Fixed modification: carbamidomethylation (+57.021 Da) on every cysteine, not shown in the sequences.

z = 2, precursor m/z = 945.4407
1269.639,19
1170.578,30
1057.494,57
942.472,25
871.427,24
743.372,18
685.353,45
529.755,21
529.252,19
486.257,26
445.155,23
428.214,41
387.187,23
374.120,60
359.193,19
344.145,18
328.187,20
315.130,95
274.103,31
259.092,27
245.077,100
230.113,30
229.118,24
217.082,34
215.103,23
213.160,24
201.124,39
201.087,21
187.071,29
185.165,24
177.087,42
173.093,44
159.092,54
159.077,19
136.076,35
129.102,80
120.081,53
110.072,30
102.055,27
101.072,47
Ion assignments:
mz,ion
315.130,b3
374.120,int DEE
1057.494,b9
159.092,imm. W
101.072,imm. Q
685.353,b6
177.087,y2
428.214,b4
230.113,y3-H2O
1170.578,b10
187.071,b2
102.055,imm. E
942.472,b8
871.427,b7
445.155,int DEEA
529.755,b9^2+ M+1
328.187,int DLV
529.252,b9^2+
1269.639,b11
159.077,a2
344.145,int VDE
Suggested sequence: ADQLKEWADLVDEEATG
ID confidence: 0.99
Theoretical neutral mass: 1888.8691 Da
Mass error: -1.2 ppm
Cleavages seen: 10 of 16
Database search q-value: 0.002
Measured neutral mass: 1888.867 Da
Cleavage: one end was not made by the enzyme
Order taken from the database: A1-D2, K5-E6, D12-A15, T16-G17

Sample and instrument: The sample under study is from Macrostomum lignano. Sample details: strain: DV1. The peptides come from proteins digested with trypsin. Acquired on Q Exactive with HCD.